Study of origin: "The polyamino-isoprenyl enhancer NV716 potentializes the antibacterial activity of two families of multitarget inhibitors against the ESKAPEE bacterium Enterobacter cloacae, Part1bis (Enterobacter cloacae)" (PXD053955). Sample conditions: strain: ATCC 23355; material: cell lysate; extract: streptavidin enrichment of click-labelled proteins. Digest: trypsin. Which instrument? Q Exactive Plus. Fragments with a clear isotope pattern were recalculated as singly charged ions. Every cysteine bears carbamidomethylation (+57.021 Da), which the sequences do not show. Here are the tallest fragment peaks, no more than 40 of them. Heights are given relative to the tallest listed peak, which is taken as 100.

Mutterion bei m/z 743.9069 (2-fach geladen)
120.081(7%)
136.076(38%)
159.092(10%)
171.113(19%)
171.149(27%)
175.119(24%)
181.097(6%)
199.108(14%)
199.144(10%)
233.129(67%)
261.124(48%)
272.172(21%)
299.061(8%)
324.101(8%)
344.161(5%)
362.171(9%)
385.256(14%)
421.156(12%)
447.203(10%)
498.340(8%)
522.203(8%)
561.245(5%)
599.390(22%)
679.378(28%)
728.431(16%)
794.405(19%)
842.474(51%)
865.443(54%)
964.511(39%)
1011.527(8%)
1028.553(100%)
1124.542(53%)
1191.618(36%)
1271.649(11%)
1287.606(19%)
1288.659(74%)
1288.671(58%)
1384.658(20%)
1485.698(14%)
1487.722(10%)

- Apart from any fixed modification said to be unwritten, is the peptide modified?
  No, there is none to report.

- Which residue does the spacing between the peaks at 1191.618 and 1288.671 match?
  The distance between the peaks is 97.053, which fits the residue mass of proline (P), 97.053.

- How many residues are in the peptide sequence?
  Residue count: 12.

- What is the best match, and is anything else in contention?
  VVPYWNETILPR - 0.99

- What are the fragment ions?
  136.08 -> imm(Y), 159.09 -> imm(W), 171.15 -> a2+, 175.12 -> y1+, 199.14 -> b2+, 233.13 -> PY-CO internal, 261.12 -> PY internal, 272.17 -> y2+, 385.26 -> y3+, 447.20 -> PYW internal, 498.34 -> y4+, 561.25 -> PYWN internal, 599.39 -> y5+, 728.43 -> y6+, 842.47 -> y7+, 1011.53 -> y8-NH3+, 1028.55 -> y8+, 1191.62 -> y9+, 1271.65 -> y10-NH3+, 1288.67 -> y10+

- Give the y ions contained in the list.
  y1, y2, y3, y4, y5, y6, y7, y8, y9 and y10.

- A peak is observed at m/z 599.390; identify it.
  The m/z 599.390 peak is y5+, meaning the last 5 residues (TILPR), charge 1+.

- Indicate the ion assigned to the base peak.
  The m/z 1028.553 peak is y8+, meaning the last 8 residues (WNETILPR), charge 1+.

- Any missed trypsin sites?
  Missed sites: 0.